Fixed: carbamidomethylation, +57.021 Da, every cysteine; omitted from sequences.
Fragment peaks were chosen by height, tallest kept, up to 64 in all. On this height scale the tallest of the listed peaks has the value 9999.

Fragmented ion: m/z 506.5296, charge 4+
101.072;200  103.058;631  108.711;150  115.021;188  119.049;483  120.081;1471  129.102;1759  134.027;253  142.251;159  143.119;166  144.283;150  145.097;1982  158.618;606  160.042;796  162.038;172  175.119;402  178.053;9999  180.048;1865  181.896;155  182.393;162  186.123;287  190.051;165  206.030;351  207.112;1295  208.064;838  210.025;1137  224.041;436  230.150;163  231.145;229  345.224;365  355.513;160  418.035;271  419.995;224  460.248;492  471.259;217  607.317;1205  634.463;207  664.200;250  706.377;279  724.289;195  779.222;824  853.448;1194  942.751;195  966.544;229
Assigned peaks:
ion	m/z
y1	175.12
y3	345.22
y4	460.25
y5	607.32
y6	706.38
y7	853.45
y8	966.54
a2	145.10
imm(Q)	101.07
imm(F)	120.08
Rank 1: TAQTGKIGDGKIFVFDVAR, strong
Modified residues: none
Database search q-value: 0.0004
From protein: Nitrogen regulatory protein P-II 1 (glnB, P0A9Z3)
Location: 80-98
Observed mass: 2022.089 Da
Order taken from the database: T1-K11, V17-A18

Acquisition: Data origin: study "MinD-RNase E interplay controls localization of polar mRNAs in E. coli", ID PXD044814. Origin (species): Escherichia coli. Experimental condition: strain: chi1488 (minicell-producing); material: minicells (cell poles); extract: anti-GFP pull-down of MS2-GFP-bound RNA, on-bead tryptic digest. The peptides come from proteins digested with trypsin. The measurements were made on Q Exactive Plus. Where isotope peaks gave a fragment's charge, it was converted to its singly charged m/z.